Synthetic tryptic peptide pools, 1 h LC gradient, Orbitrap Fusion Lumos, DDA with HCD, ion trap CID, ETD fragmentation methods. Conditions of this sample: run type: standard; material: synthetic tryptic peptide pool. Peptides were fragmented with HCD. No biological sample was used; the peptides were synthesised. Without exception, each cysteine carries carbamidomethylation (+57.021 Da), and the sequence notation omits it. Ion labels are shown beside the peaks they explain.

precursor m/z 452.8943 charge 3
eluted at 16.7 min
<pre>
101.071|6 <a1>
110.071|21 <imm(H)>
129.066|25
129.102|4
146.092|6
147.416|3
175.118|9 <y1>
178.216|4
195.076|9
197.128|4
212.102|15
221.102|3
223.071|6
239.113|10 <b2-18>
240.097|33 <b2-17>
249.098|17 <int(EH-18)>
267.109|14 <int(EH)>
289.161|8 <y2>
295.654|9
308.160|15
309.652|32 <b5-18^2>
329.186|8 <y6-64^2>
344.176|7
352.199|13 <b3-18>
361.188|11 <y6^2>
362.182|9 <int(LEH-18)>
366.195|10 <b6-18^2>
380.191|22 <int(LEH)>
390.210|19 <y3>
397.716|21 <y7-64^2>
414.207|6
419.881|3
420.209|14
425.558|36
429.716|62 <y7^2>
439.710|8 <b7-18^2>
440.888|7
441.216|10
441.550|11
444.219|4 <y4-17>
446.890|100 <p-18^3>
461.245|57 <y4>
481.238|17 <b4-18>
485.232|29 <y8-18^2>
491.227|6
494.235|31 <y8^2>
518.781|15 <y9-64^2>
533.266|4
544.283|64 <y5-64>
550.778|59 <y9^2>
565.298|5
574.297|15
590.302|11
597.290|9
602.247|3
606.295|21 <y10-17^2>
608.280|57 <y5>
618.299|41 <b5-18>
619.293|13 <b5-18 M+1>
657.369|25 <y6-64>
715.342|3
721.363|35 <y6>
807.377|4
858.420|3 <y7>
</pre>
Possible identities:
1) QQLEHIM[+15.9949]ATNR [very strong]
Modifications: oxidation on M7
Chemical formula: C55H93N19O19S
Backbone bonds with an ion: 9 of 10
Observed mass: 1355.661 Da
Order not shown by the fragments: none